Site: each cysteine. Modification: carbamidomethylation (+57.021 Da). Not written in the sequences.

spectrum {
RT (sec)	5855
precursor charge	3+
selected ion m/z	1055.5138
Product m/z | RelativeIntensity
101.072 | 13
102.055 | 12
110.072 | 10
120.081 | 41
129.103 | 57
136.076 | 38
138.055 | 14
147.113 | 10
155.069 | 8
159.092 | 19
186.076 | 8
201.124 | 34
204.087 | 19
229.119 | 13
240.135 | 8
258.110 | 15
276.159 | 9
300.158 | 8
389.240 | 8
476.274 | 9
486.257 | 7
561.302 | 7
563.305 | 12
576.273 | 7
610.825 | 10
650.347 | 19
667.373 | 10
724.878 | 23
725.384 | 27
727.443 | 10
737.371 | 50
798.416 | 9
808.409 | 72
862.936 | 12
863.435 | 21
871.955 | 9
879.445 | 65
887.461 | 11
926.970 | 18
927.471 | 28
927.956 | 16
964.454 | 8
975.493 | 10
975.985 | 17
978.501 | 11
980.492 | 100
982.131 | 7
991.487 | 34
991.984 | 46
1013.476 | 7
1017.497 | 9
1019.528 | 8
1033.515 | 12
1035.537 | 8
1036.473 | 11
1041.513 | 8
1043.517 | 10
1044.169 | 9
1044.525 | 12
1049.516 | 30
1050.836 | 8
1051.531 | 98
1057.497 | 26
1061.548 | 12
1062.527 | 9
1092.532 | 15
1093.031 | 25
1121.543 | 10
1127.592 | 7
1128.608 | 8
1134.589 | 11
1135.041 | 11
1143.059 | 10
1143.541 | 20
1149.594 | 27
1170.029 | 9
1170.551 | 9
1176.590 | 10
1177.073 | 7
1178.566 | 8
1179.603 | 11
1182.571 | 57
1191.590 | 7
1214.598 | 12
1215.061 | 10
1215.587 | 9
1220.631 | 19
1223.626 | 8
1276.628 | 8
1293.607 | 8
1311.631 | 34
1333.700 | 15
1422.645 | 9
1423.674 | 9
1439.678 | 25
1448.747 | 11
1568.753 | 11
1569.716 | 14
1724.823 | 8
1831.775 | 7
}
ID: DIKEKLCYVALDFEQEMATAASSSSLEK as its M+1 isotope - 0.85
Matched intensity: 71%
Cleavages seen: 24 of 27
Observed mass: 3163.520 Da (M+1 peak)
Order not fixed by the main ion series: D1-I2, K3-E4, K5-L6
Fragment annotation:
147.113 y1
276.159 y2
389.240 y3
476.274 y4
563.305 y5
650.347 y6
737.371 y7
808.409 y8
879.445 y9
980.492 y10
1051.531 y11
1182.571 y12
1311.631 y13
1439.678 y14
1057.497 y20²⁺
229.119 b2
486.257 b4
727.443 b6
887.461 b7
1149.594 b9
1220.631 b10
610.825 b10²⁺
667.373 b11²⁺
1448.747 b12
724.878 b12²⁺
798.416 b13²⁺
862.936 b14²⁺
926.970 b15²⁺
991.487 b16²⁺
1092.532 b18²⁺
1143.059 b19²⁺
1178.566 b20²⁺
129.103 y1-H2O
1293.607 y13-H2O
1422.645 y14-NH3
1033.515 b8-NH3
201.124 a2
1049.516 prec-NH3³⁺
258.110 int EQ
300.158 int ALD
101.072 immonium Q
102.055 immonium E
120.081 immonium F
136.076 immonium Y
725.384 b12²⁺+i
863.435 b14²⁺+i
927.471 b15²⁺+i
991.984 b16²⁺+i
1093.031 b18²⁺+i

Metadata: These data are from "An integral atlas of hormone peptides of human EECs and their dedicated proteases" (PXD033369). Origin (species): Homo sapiens. Protease for the digest: trypsin. Acquisition instrument: Orbitrap Exploris 480.